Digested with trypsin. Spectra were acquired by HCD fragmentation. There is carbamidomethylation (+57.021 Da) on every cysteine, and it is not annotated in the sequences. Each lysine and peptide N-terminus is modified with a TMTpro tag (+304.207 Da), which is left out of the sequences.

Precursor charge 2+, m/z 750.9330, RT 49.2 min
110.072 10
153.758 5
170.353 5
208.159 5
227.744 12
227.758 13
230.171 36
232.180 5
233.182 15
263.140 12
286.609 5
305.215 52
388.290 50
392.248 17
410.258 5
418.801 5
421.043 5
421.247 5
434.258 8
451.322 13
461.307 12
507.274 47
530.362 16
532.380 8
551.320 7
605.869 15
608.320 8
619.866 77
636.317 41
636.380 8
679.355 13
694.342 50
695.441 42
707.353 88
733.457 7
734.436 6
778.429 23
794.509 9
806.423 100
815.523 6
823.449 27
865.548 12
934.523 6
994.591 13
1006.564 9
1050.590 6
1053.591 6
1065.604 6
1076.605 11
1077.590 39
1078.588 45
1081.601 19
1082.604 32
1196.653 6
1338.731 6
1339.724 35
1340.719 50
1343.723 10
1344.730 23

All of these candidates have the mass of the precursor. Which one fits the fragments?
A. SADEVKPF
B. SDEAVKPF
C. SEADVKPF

B
Series b and y, matched ions: 7 for A, 11 for B and 7 for C.

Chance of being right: 99%
Marked peaks:
y2	263.140
intact tag	305.215
b1	392.248
b2	507.274
a3	608.320
b6++	619.866
b3	636.317
a4	679.355
y3	695.441
b4	707.353
a5	778.429
y4	794.509
b5	806.423
y5	865.548
y6	994.591